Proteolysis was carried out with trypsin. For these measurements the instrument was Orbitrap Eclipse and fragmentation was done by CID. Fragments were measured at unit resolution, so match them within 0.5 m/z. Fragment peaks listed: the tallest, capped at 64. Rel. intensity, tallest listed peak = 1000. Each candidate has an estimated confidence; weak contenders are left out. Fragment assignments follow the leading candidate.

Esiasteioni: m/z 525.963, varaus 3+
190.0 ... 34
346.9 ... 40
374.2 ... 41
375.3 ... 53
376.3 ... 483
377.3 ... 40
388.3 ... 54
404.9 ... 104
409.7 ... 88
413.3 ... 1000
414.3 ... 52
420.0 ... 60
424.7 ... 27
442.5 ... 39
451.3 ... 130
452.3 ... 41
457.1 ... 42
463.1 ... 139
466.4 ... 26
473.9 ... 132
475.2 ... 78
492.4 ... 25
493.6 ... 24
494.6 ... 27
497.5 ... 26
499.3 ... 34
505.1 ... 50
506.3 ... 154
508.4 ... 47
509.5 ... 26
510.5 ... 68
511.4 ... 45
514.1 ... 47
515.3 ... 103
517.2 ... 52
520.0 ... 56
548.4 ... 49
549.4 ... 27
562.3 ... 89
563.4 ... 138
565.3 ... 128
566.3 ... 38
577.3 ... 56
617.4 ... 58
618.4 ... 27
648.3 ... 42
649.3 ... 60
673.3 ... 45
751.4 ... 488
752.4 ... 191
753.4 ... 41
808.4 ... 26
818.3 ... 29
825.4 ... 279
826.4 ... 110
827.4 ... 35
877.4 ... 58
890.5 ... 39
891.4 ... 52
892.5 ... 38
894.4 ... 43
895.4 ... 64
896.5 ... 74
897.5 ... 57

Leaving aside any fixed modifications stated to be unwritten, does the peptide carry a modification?
Yes: acetylation on the N-terminus, oxidation on M1, a TMTpro tag on K3 and a TMTpro tag on K7.

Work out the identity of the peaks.
190.0 -> b1+; 376.3 -> b3++; 413.3 -> y4++; 451.3 -> y1+; 452.3 -> y1+ isotope; 463.1 -> y6+++; 506.3 -> b5++; 563.4 -> b6++; 565.3 -> y2+; 566.3 -> y2+ isotope; 751.4 -> b3+; 752.4 -> b3+ isotope; 825.4 -> y4+; 826.4 -> y4+ isotope

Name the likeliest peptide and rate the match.
  [Acetyl]-M[Oxidation]EK[TMTpro]PYNK[TMTpro]	85%

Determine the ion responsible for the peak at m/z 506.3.
The peak at m/z 506.3 is the ion b5++, which here means the first 5 residues (MEKPY), charge 2+.

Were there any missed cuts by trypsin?
None present.

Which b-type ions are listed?
b1, b3, b5 and b6.